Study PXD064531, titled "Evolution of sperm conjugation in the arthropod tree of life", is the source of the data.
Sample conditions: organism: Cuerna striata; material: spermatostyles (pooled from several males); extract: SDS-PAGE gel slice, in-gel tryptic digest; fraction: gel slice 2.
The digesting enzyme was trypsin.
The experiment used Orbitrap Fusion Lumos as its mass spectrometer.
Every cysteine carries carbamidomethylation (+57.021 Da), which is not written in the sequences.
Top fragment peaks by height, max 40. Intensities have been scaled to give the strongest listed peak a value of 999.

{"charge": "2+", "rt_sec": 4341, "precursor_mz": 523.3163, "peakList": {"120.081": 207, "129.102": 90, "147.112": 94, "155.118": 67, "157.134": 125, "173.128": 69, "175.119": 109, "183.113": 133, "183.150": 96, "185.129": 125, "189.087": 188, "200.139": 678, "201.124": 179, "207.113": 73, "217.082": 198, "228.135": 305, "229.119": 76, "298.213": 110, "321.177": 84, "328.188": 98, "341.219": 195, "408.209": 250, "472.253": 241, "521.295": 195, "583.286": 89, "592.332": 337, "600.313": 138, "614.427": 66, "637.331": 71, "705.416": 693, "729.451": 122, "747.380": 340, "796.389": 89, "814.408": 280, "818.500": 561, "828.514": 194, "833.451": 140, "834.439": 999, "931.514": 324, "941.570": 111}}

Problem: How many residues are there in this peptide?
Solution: 10 residues.

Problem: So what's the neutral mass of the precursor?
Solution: 1044.618 Da; that is (m/z − 1.00728) times 2.

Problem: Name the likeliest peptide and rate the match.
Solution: NLILAISSSK (99%)

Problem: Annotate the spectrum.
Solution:
ion	m/z
y1+	147.112
y3+	321.177
y4+	408.209
y5+	521.295
y6+	592.332
y7+	705.416
y8+	818.500
b2+	228.135
b3+	341.219
y1-H2O+	129.102
a2+	200.139
int ILA	298.213

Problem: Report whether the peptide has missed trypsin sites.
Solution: No missed cleavages.

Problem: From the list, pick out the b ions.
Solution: b2 and b3.